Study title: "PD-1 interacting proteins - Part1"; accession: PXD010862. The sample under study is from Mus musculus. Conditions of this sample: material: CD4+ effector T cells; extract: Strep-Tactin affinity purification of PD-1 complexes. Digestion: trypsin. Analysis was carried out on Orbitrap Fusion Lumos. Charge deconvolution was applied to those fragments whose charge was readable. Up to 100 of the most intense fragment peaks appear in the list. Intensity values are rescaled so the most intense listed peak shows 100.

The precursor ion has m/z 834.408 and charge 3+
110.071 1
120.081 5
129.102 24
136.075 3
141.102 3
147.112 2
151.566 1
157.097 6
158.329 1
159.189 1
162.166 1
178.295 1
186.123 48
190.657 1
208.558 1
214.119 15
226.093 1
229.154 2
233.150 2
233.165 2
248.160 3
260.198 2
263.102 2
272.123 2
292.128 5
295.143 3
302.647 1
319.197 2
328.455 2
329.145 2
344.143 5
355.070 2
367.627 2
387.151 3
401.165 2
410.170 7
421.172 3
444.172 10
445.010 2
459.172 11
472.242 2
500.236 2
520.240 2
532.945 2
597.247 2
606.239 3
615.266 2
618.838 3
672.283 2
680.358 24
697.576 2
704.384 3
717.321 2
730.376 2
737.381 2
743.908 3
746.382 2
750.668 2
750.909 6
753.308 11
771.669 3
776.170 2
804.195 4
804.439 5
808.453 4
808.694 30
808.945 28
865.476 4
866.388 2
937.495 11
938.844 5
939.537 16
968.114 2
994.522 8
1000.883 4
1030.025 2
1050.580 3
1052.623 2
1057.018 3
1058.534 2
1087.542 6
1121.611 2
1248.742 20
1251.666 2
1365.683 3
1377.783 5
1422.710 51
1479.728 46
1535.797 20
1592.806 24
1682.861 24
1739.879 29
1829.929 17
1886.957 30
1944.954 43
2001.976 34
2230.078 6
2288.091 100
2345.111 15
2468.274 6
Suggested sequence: GVDDLD(cam)FFIGDEAIEKPTYATK
ID confidence: 0.35
Runners-up: (cam)-GVDDLDFFIGDEAIEKPTYATK (prob. 0.10); GVDDLDFFIGDE(cam)AIEKPTYATK (prob. 0.10); GVDDLDFFIGD(cam)EAIEKPTYATK (prob. 0.05)
Precursor neutral mass: 2500.202 Da
Peaks accounted for, assuming the first:
120.081	F immonium
129.102	a2
136.075	Y immonium
147.112	y1
157.097	b2
248.160	y2
272.123	b3
319.197	y3
344.143	internal-DDL
387.151	b4
401.165	internal-DLD(cam)
472.242	a5
500.236	b5
672.283	b6
680.358	y6
808.453	y7
937.495	y8
1050.580	y9
1121.611	y10
1365.683	y12
1422.710	y13
1535.797	y14
1682.861	y15
1829.929	y16
2001.976	y17
2230.078	y19
2345.111	y20